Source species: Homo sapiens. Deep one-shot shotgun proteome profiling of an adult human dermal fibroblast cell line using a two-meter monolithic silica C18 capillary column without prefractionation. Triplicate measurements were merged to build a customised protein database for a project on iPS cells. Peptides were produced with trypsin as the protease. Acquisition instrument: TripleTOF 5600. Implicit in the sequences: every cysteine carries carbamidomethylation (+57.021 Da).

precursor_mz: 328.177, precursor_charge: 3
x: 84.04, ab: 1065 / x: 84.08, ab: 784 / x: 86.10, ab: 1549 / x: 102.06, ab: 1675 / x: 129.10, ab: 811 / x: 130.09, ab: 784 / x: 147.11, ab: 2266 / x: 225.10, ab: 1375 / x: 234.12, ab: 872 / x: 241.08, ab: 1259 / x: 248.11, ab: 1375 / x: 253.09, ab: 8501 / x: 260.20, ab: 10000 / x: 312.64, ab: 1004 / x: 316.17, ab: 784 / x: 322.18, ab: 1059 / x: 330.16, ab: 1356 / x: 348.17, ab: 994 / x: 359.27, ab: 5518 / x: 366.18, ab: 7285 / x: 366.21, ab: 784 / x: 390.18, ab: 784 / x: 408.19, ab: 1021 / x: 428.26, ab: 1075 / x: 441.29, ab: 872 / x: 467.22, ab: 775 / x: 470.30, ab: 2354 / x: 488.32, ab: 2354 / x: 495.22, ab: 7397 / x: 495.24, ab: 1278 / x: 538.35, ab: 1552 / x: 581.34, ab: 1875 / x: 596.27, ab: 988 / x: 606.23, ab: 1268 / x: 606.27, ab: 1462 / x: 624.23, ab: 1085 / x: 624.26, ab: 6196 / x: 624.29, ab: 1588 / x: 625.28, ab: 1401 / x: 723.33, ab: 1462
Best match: DHLEEVLK
Reliability: very high
Matched intensity: 73%
Bonds covered: 6 of 7
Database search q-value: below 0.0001
Measured neutral mass: 981.509 Da
Order not shown by the fragments: D1-H2
Marked peaks: 260.20 y2 | 253.09 b2 | 495.22 b4 | 366.18 b3 | 624.26 b5 | 359.27 y3 | 470.30 y4-18 | 147.11 y1 | 102.06 imm(E) | 86.10 imm(L/I) | 723.33 b6 | 225.10 a2 | 248.11 b4^2 | 84.04 imm(E-18) | 322.18 parent-18^3 | 312.64 b5^2 | 348.17 b3-18 | 596.27 a5 | 129.10 y1-18 | 84.08 imm(K-17) | 130.09 y1-17